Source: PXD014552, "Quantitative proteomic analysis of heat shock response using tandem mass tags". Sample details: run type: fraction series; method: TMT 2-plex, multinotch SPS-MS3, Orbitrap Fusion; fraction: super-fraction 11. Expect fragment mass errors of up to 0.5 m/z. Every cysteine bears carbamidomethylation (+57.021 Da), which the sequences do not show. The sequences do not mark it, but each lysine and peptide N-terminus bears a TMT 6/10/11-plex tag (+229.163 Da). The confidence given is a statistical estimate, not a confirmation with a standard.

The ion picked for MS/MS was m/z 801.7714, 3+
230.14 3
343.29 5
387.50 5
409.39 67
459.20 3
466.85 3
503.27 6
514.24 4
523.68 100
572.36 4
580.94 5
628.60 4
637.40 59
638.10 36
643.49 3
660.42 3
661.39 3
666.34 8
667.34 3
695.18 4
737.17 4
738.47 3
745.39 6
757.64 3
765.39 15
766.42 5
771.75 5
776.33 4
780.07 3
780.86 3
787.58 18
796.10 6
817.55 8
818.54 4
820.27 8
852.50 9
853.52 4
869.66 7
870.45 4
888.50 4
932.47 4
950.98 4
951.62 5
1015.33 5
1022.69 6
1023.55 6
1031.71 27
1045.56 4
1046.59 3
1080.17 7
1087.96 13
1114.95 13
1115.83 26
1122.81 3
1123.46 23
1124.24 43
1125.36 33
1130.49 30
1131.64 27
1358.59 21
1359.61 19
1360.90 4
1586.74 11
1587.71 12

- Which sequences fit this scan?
  - LCYVSYDLDLDTKLAR (confidence 0.99)

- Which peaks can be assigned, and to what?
  b(1) = 343.29; y(5)^2 = 409.39; y(6)^2 = 466.85; b(2) = 503.27; y(7)^2 = 523.68; y(8)^2 = 580.94; y(9)^2 = 637.40; b(3) = 666.34; b(3) isotope = 667.34; b(4) = 765.39; b(4) isotope = 766.42; y(11)^2 = 776.33; y(5) = 817.55; y(5) isotope = 818.54; b(5) = 852.50; b(5) isotope = 853.52; y(13)^2 = 869.66; y(6) = 932.47; y(14)^2 = 950.98; y(7) = 1045.56; b(15)^2 = 1114.95; b(7) = 1130.49; b(7) isotope = 1131.64; b(9) = 1358.59; b(9) isotope = 1359.61; b(11) = 1586.74; b(11) isotope = 1587.71

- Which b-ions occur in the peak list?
  b1, b2, b3, b4, b5, b7, b9, b11 and b15.

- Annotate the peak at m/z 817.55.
  What appears at m/z 817.55 is y(5), namely the last 5 residues (TKLAR), charge 1+.

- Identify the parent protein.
  Actin-related protein 2 (ARP2, P32381), residues 219 to 234.

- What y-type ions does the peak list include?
  y5, y6, y7, y8, y9, y11, y13 and y14.